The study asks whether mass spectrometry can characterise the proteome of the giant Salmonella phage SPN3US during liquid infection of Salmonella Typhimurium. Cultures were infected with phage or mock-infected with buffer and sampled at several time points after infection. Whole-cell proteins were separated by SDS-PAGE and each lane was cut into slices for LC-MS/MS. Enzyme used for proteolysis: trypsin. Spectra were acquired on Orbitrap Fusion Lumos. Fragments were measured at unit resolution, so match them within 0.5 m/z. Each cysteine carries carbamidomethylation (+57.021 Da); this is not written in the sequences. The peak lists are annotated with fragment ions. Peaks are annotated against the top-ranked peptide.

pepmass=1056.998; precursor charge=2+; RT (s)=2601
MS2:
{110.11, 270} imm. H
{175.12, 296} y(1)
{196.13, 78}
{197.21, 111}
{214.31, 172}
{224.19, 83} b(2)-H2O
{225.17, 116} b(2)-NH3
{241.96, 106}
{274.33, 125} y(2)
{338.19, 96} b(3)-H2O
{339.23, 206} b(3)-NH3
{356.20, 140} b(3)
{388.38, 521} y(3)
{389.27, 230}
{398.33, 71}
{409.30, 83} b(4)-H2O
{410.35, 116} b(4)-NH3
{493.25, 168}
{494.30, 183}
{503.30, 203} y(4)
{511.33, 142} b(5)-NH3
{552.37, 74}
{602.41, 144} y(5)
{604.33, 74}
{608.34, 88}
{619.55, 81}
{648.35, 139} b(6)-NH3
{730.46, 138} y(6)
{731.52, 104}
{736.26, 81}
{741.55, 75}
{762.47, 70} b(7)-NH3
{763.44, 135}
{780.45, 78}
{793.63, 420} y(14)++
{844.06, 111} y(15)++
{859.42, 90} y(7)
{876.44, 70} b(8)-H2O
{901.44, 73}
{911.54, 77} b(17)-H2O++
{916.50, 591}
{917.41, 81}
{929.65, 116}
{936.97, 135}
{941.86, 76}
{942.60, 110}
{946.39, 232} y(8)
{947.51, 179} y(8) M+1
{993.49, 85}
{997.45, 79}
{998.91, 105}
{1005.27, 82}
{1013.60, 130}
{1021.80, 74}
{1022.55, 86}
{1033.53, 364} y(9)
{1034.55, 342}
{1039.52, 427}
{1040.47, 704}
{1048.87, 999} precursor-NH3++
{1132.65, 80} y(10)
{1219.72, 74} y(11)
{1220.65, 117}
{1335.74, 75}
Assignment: QLNATHNDSVSSEQVDNVR - 99%
PTMs: none
Theoretical neutral mass: 2111.9832 Da
Share of listed intensity explained: 51%
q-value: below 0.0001
Observed mass: 2111.981 Da